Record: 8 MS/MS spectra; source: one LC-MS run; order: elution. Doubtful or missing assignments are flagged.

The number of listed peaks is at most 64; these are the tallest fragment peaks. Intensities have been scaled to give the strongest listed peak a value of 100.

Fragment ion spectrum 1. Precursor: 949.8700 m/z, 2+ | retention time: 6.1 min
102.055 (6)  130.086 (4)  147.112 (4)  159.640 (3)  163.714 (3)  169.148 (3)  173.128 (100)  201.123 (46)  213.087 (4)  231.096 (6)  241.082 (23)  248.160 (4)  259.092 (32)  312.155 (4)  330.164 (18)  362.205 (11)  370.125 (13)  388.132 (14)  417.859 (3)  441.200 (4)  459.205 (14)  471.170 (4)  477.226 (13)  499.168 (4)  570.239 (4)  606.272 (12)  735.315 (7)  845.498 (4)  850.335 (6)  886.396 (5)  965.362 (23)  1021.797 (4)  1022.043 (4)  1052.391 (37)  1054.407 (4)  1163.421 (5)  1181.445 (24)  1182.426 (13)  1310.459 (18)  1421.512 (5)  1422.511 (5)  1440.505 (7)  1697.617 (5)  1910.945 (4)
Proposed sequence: TVEEEEESDDEEDNTK as its M+1 isotope
Reliability: very high
Other contenders: none found
Mods: none; Elemental formula: C73H112N18O41; Precursor neutral mass: 1897.725 Da (M+1 peak)
Peak labels:
  173.128 a2
  201.123 b2
  1052.391 y9
  259.092 internal-EE
  1181.445 y10
  241.082 internal-EE-18
  965.362 y8
  330.164 b3
  459.205 b4
  388.132 internal-EEE
  477.226 y4
  370.125 internal-EEE-18
  606.272 y5
  362.205 y3
  735.315 y6
  231.096 internal-EE-28
  850.335 y7
  102.055 Imm-E
  1697.617 y14
  1422.511 y12-17
  1163.421 b10
  1421.512 b12
  248.160 y2
  312.155 b3-18
  130.086 y1-17
  147.112 y1
  570.239 b5-18
  441.200 b4-18

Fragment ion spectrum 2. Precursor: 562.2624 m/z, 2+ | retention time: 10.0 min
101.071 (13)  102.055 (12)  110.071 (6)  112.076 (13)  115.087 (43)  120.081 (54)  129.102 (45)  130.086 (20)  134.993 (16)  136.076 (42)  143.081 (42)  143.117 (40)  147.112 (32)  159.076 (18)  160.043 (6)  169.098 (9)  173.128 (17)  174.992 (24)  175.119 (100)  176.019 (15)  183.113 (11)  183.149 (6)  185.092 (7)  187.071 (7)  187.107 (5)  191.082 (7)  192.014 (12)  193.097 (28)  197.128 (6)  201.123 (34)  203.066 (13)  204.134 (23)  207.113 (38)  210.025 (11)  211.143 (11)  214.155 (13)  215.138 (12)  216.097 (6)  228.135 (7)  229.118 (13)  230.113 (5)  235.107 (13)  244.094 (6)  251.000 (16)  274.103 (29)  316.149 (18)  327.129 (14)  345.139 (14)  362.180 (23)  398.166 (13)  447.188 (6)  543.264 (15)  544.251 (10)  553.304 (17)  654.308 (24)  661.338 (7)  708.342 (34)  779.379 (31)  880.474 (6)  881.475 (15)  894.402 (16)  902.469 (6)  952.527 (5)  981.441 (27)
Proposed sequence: AASDAFPAW[Dioxidation]R
Reliability: high
Other contenders: none found
Mods: dioxidation on W9; Elemental formula: C50H70N14O16; Precursor neutral mass: 1122.510 Da
Peak labels:
  175.119 y1
  120.081 Imm-F
  115.087 a2
  143.081 b2
  708.342 y5
  779.379 y6
  274.103 internal-ASD
  981.441 y8
  894.402 y7
  543.264 y4-18
  345.139 b4
  327.129 b4-18
  398.166 b5-18
  544.251 y4-17
  230.113 b3

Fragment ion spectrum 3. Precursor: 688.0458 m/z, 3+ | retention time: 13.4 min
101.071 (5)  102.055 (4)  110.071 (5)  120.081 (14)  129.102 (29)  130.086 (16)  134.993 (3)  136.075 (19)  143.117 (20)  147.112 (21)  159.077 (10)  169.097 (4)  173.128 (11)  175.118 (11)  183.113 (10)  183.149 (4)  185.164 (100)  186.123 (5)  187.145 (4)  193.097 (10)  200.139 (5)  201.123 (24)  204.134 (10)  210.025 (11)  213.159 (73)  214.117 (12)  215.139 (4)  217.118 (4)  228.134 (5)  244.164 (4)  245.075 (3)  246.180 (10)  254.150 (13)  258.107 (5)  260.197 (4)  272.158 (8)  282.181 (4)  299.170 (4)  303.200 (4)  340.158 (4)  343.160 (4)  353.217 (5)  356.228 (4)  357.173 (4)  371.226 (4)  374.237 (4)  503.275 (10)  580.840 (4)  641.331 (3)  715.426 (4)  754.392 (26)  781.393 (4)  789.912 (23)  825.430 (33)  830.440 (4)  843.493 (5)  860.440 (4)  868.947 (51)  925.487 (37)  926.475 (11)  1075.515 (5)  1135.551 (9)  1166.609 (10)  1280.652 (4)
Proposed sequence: LVISAAGAVNH[Carbamidomethyl]EQLVEQVK
Reliability: low
Other contenders: LVISAAGAVNHE[Carbamidomethyl]QLVEQVK (very low)
Same sequence; the site is what is uncertain.
Precursor neutral mass: 2061.116 Da
Peak labels (best match):
  185.164 a2
  213.159 b2
  868.947 y16^2
  925.487 y17^2
  825.430 y15^2
  129.102 y1-18
  754.392 y13^2
  201.123 internal-IS
  789.912 y14^2
  147.112 y1
  130.086 y1-17
  254.150 internal-ISA-18
  214.117 internal-VN
  173.128 internal-IS-28
  183.113 internal-IS-18
  503.275 y4
  246.180 y2
  159.077 internal-SA
  1166.609 y9
  272.158 internal-ISA
  228.134 internal-QV
  200.139 internal-QV-28
  101.071 Imm-Q
  186.123 internal-VN-28
  843.493 y7
  258.107 internal-EQ
  110.071 Imm-H
  356.228 y3-18
  102.055 Imm-E
  371.226 internal-VISA
  357.173 internal-VEQ
  374.237 y3
  781.393 y14-17^2
  715.426 y6
  1280.652 y10
  860.440 y16-17^2
  299.170 internal-AGAV

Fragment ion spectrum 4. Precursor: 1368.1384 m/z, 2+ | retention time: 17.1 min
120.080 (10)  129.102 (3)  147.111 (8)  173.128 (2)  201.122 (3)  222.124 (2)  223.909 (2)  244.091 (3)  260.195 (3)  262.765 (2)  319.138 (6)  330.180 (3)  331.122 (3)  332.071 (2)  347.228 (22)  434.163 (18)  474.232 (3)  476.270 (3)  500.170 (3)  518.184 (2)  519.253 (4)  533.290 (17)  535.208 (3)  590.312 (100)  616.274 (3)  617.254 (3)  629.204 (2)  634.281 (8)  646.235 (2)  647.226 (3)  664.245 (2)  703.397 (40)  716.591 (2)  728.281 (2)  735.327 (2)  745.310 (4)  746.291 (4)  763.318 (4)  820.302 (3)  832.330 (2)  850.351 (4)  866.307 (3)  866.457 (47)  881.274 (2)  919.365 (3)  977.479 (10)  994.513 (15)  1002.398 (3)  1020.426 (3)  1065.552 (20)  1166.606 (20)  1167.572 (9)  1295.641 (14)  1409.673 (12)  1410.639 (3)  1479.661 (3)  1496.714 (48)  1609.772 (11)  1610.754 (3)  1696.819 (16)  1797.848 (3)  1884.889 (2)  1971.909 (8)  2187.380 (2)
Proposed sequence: VTFGNDESSTSISNETAQYIGGESLK as its M+1 isotope
Reliability: very high
Other contenders: none found
Mods: none; Elemental formula: C115H180N30O47; Precursor neutral mass: 2734.262 Da (M+1 peak)
Peak labels:
  590.312 y6
  1496.714 y14
  866.457 y8
  703.397 y7
  347.228 y3
  1065.552 y10
  1166.606 y11
  434.163 internal-FGND
  533.290 y5
  1696.819 y16
  994.513 y9
  1295.641 y12
  1409.673 y13
  977.479 y9-17
  120.080 Imm-F
  634.281 b6
  147.111 y1
  319.138 internal-FGN
  745.310 b7-18
  746.291 b7-17
  519.253 b5
  850.351 b8
  763.318 b7
  330.180 b3-18
  244.091 internal-NE
  129.102 y1-18
  617.254 b6-17
  260.195 y2
  331.122 internal-SNE
  476.270 y4
  201.122 b2
  616.274 b6-18
  919.365 b9-18
  1020.426 b10-18
  1884.889 y18
  173.128 a2
  832.330 b8-18
  735.327 a7

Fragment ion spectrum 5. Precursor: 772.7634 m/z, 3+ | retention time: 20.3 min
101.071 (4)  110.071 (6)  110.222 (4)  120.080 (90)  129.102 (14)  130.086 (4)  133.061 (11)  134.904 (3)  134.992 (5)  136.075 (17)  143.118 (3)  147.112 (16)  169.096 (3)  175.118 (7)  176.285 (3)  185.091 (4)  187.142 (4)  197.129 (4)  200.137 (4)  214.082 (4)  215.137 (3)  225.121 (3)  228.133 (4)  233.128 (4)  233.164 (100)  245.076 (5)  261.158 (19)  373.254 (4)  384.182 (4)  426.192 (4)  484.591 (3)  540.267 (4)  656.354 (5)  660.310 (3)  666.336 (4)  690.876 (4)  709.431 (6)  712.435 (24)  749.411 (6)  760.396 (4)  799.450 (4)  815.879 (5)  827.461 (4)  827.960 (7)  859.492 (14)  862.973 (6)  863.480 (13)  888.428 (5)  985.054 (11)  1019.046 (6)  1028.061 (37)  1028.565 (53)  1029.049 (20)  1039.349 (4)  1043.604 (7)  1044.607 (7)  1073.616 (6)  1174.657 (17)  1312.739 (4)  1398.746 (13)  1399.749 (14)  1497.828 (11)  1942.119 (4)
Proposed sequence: FISGSVAGVVSHTTLFPLEVVR as its M+1 isotope
Reliability: high
Other contenders: none found
Mods: none; Elemental formula: C107H171N27O30; Precursor neutral mass: 2315.268 Da (M+1 peak)
Peak labels:
  233.164 a2
  120.080 Imm-F
  1028.565 y20^2 13C
  1028.061 y20^2
  712.435 y6
  261.158 b2
  1174.657 y10
  859.492 y7
  1399.749 y12 13C
  863.480 y16^2 13C
  1398.746 y12
  1497.828 y13
  175.118 y1
  827.960 y15^2 13C
  110.071 Imm-H
  749.411 y13^2
  1073.616 y9
  862.973 y16^2
  1019.046 y20-18^2
  228.133 internal-VAG
  690.876 y12-18^2
  827.461 y15^2
  187.142 internal-TL-28
  373.254 y3
  215.137 internal-TL

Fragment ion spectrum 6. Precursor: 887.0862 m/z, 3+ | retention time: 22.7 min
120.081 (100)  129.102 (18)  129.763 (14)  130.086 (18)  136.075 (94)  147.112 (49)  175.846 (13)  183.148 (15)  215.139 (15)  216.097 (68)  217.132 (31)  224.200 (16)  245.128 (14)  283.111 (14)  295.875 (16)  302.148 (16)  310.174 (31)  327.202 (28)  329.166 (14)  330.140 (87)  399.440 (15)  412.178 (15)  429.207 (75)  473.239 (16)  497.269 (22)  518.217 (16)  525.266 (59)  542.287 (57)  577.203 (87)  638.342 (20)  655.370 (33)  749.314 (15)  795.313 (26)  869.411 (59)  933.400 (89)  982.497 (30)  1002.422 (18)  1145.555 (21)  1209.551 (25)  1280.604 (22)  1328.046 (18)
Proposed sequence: TNNVLIPFGC[Carbamidomethyl]DFAYLNAQM[Oxidation]YYK as its M+1 isotope
Reliability: very high
Other contenders: none found
Mods: carbamidomethylation on C10 and oxidation on M19; Elemental formula: C122H176N28O35S2; Precursor neutral mass: 2658.237 Da (M+1 peak)
Peak labels:
  120.081 Imm-F
  136.075 Imm-Y
  933.400 y7
  577.203 internal-PFGC[Carbamidomethyl]D
  330.140 b3
  429.207 b4
  216.097 b2
  525.266 b5-17
  869.411 y7-64
  542.287 b5
  147.112 y1
  655.370 b6
  310.174 y2
  217.132 internal-PF-28
  982.497 y8-64
  327.202 internal-NVL
  1209.551 y9
  1280.604 y10
  1145.555 y9-64
  638.342 b6-17
  1002.422 y16^2
  129.102 y1-18
  130.086 y1-17
  473.239 y3
  302.148 a3
  412.178 b4-17
  245.128 internal-PF

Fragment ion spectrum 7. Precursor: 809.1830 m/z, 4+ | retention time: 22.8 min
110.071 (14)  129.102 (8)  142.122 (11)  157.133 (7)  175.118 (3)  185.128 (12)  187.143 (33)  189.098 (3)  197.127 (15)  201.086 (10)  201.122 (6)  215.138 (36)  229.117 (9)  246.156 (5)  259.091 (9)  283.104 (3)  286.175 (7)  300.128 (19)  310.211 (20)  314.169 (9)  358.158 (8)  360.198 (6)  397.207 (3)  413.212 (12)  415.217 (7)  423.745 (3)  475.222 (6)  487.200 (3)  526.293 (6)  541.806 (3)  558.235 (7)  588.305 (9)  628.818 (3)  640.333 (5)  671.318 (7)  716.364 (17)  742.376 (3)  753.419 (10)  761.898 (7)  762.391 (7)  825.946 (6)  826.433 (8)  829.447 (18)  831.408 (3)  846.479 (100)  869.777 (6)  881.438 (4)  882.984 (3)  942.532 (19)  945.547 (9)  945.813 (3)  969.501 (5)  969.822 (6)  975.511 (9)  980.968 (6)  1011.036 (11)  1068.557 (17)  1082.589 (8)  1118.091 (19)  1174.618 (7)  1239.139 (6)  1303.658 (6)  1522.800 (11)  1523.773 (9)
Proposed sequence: ITIAEVEEIVDAGEIKPDEVHVPGIYIQR as its M+1 isotope
Reliability: very high
Other contenders: none found
Mods: none; Elemental formula: C145H234N36O47; Precursor neutral mass: 3232.703 Da (M+1 peak)
Peak labels:
  846.479 y7
  215.138 b2
  187.143 a2
  310.211 b3-18
  1118.091 y20^2
  829.447 y7-17
  1068.557 y19^2
  197.127 b2-18
  110.071 Imm-H
  185.128 internal-IA
  1011.036 y18^2
  1522.800 y13
  201.086 internal-AE
  945.547 y8
  314.169 internal-IAE
  975.511 y17^2
  229.117 internal-EV
  259.091 internal-EE
  826.433 y22^3
  1082.589 y9
  358.158 internal-EVE
  157.133 internal-IA-28
  761.898 y13^2
  415.217 internal-TIAE
  286.175 internal-TIA
  1174.618 y21^2
  825.946 y14^2
  1239.139 y22^2
  201.122 internal-EV-28
  1303.658 y23^2
  175.118 y1
  487.200 internal-EVEE
  423.745 y7^2
  541.806 y9^2

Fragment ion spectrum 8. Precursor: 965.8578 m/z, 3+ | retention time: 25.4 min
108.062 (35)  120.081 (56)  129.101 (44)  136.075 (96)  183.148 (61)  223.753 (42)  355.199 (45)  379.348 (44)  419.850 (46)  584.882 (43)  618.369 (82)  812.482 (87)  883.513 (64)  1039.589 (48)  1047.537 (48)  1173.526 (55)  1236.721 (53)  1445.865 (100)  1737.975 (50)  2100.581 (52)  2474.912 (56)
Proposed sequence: VLGAC[Carbamidomethyl]C[Carbamidomethyl]ENVIGYIPIPVGVAGPILLDGK as its M+1 isotope
Reliability: low
Other contenders: none found
Precursor neutral mass: 2894.552 Da (M+1 peak)
Peak labels:
  1445.865 y15
  136.075 Imm-Y
  812.482 y8
  618.369 y13^2
  883.513 y9
  1173.526 b11
  129.101 y1-18

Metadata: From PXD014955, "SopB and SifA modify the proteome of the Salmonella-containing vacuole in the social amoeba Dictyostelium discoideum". Species in the dataset: Dictyostelium discoideum and Salmonella enterica subsp. enterica serovar Typhimurium str. 14028S. Sample details: fraction: gel slice 5. Proteolysis: trypsin. The measurements used Q Exactive as the mass spectrometer and HCD for fragmentation.